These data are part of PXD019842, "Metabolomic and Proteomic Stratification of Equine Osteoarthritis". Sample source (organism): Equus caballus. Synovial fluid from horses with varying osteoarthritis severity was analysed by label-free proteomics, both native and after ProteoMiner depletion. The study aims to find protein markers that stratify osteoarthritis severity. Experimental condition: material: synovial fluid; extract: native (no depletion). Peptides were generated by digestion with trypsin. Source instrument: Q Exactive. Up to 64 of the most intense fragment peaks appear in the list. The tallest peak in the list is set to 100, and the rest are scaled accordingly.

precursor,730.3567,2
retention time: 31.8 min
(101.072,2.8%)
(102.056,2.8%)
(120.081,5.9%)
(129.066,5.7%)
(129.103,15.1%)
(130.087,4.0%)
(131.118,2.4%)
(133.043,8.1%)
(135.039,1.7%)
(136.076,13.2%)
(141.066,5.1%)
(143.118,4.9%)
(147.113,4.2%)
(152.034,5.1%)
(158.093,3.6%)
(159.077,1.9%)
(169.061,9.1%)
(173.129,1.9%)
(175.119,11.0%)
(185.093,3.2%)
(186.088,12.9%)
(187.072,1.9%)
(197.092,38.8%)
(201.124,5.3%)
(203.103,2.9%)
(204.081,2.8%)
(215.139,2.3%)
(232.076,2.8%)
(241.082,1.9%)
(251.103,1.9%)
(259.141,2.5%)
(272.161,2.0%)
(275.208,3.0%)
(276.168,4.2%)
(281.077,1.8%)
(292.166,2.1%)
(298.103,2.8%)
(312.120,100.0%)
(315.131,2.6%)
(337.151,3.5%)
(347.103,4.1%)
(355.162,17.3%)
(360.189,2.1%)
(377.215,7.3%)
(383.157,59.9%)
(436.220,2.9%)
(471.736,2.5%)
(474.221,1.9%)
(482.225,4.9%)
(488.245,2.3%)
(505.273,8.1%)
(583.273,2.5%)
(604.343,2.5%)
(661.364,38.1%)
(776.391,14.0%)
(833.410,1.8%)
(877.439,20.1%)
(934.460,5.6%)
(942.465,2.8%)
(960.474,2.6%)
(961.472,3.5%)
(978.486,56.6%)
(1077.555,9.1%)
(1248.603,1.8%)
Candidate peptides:
1) VN(-nh3)DAVTTDGVQTTR (fair, 75%)
What each peak is:
175.119  y1
276.168  y2
377.215  y3
505.273  y4
604.343  y5
661.364  y6
776.391  y7
877.439  y8
978.486  y9
1077.555  y10
197.092  b2
312.120  b3
383.157  b4
482.225  b5
583.273  b6
158.093  y1-NH3
259.141  y2-NH3
360.189  y3-NH3
488.245  y4-NH3
960.474  y9-H2O
355.162  a4
159.077  int DA-CO
173.129  int VT-CO
185.093  int TT-H2O
187.072  int DA
201.124  int VT
203.103  int TT
272.161  int AVT
101.072  immonium Q